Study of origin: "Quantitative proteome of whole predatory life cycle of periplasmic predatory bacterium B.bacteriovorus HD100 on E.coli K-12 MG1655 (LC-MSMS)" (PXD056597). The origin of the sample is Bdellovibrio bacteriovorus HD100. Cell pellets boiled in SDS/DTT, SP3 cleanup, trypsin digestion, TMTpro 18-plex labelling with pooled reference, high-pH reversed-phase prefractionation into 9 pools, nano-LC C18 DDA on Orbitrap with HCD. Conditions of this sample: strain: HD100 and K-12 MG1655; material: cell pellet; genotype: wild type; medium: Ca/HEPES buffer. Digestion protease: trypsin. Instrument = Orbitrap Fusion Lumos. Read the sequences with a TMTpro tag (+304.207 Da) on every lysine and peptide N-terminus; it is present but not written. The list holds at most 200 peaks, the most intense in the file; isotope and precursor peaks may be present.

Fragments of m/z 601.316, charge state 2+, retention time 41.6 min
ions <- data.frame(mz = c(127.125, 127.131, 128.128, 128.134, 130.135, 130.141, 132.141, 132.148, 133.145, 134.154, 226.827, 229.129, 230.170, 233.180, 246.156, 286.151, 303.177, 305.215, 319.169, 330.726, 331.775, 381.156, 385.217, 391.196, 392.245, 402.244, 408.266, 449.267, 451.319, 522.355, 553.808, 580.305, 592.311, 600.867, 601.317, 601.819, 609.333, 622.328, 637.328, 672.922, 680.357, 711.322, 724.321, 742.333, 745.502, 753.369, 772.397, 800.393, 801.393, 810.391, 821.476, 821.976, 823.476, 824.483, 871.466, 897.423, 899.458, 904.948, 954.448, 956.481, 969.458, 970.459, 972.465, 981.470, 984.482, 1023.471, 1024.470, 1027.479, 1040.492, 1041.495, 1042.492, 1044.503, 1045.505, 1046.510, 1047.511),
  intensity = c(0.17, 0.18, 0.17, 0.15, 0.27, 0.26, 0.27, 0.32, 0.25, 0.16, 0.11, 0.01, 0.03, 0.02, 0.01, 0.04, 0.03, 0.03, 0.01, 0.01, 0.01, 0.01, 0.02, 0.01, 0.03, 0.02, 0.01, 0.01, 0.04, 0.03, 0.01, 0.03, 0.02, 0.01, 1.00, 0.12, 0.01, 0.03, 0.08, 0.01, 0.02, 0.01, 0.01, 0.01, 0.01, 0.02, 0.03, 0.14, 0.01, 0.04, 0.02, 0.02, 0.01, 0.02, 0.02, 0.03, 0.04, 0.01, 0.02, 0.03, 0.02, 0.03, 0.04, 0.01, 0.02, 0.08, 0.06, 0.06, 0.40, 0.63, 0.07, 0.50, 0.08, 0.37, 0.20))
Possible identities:
1. SGMGYVGAR, 99%
Elemental formula: C45[13C]7H85N13[15N]2O15S | Matched intensity: 57% | Bonds covered: 7 of 8 | Protein match: Inosine-5'-monophosphate dehydrogenase (guaB, Q6MLD1) | Measured neutral mass: 1200.617 Da
Assignments:
246.156  y2
303.177  y3
402.244  y4
622.328  y6
753.369  y7
810.391  y8
392.245  b1
449.267  b2
580.305  b3
637.328  b4
800.393  b5
899.458  b6
956.481  b7
229.129  y2-NH3
286.151  y3-NH3
385.217  y4-NH3
609.333  a4
772.397  a5
871.466  a6
592.311  precursor-H2O++
601.317  precursor++
305.215  cleaved tag
127.125  tag reporter
127.131  tag reporter
128.128  tag reporter
128.134  tag reporter
130.135  tag reporter
130.141  tag reporter
132.141  tag reporter
132.148  tag reporter
133.145  tag reporter
134.154  tag reporter
601.819  precursor++ M+1
801.393  b5 M+1